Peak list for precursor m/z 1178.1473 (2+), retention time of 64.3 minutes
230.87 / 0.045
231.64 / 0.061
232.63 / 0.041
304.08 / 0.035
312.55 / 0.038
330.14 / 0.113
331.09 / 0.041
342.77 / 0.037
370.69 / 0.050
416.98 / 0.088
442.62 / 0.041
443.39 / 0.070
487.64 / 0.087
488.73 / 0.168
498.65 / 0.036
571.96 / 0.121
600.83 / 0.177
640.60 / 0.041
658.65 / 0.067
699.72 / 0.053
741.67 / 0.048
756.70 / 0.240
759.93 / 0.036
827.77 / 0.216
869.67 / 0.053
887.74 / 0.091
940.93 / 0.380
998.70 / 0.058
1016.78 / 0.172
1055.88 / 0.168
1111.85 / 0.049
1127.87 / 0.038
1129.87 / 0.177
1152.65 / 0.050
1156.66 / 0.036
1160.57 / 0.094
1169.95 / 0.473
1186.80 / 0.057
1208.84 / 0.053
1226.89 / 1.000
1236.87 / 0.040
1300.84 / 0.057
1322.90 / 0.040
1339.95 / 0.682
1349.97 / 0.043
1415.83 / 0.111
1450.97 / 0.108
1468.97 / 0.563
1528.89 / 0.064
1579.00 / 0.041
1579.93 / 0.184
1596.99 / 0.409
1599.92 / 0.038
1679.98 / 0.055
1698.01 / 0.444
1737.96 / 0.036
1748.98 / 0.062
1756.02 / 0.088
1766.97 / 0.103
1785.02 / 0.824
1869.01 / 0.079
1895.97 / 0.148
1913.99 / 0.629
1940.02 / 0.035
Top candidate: TKVIESTQELGNDLAGVIALQR
Estimated confidence: almost certain
Modified residues: none | Elemental formula: C101H175N29O35 | Calculated monoisotopic mass: 2354.2805 Da | Precursor error: -0.2 ppm | Bond coverage: 16 of 21 | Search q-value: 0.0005 | Neutral mass: 2354.280 Da
Fragment annotation: 1226.89 y12; 1785.02 y17; 1339.95 y13; 1913.99 y18; 1468.97 y14; 1169.95 y11; 1698.01 y16; 1596.99 y15; 940.93 y9; 756.70 y7; 827.77 y8; 1579.93 y15-NH3; 600.83 y5; 1129.87 b10; 1016.78 b9; 1055.88 y10; 1415.83 b13; 1450.97 y14-H2O; 887.74 b8; 1756.02 b17; 487.64 y4; 658.65 b6; 1528.89 b14; 998.70 b9-H2O; 1300.84 b12; 1186.80 b11; 1679.98 y16-H2O; 699.72 y6; 1208.84 y12-H2O; 869.67 b8-H2O; 1111.85 b10-H2O; 741.67 b7-H2O; 442.62 b4; 1579.00 y15-H2O; 640.60 b6-H2O; 1322.90 y13-NH3; 312.55 b3-NH3; 1127.87 y21^2+; 1599.92 b15; 1737.96 b17-H2O

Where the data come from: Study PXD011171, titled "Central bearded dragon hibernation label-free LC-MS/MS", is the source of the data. The sample was prepared from Pogona vitticeps. The proteins were cleaved with trypsin. Spectrometer: Orbitrap Fusion Lumos. Fragment masses are of low resolution, good to about 0.5 m/z.